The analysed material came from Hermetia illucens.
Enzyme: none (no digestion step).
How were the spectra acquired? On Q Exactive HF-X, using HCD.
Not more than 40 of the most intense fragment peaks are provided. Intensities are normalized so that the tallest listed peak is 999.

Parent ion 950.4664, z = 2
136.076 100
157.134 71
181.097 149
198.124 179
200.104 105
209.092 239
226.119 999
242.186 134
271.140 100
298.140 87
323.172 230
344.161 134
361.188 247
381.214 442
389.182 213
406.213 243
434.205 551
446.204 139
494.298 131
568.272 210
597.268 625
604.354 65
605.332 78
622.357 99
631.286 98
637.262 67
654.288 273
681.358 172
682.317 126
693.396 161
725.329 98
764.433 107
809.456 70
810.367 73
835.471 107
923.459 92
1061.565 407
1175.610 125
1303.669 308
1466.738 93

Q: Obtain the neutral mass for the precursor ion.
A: 1898.918 Da, which is the difference m/z − 1.00728 multiplied by 2.

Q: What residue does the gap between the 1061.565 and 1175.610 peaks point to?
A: The gap amounts to 114.045; the matching residue is asparagine (N) at residue mass 114.043.

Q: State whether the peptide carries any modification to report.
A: Yes, the peptide is modified: cyclisation to pyroglutamate on the N-terminus.

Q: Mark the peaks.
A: 381.214 -> y3+ +KSF; 494.298 -> y4+ +I; 622.357 -> y5+ +Q; 693.396 -> y6+ +A; 764.433 -> y7+ +A; 835.471 -> y8+ +A; 1061.565 -> y10+ +PE; 1175.610 -> y11+ +N; 1303.669 -> y13+ +GA; 1466.738 -> y14+ +Y; 209.092 -> b2+ +[Gln->pyro-Glu]-QP; 434.205 -> b4+ +PQ; 597.268 -> b5+ +Y; 654.288 -> b6+ +G; 725.329 -> b7+ +A; 605.332 -> y5-NH3+; 637.262 -> b6-NH3+; 181.097 -> a2+; 406.213 -> a4+; 198.124 -> internal PQ-CO; 200.104 -> internal AQ; 226.119 -> internal PQ; 242.186 -> internal IK; 271.140 -> internal AAQ; 298.140 -> internal PEA; 323.172 -> internal PPQ; 389.182 -> internal PQY; 446.204 -> internal PQYG; 568.272 -> internal PEAAAQ; 631.286 -> internal PQYGAN; 136.076 -> immonium Y

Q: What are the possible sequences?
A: [Gln->pyro-Glu]-QPPQYGANPEAAAQIKSF (prob. 99%)

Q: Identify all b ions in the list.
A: b2, b4, b5, b6 and b7.

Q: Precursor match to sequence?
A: Error in ppm: +1.0 (calculated m/z 950.4654).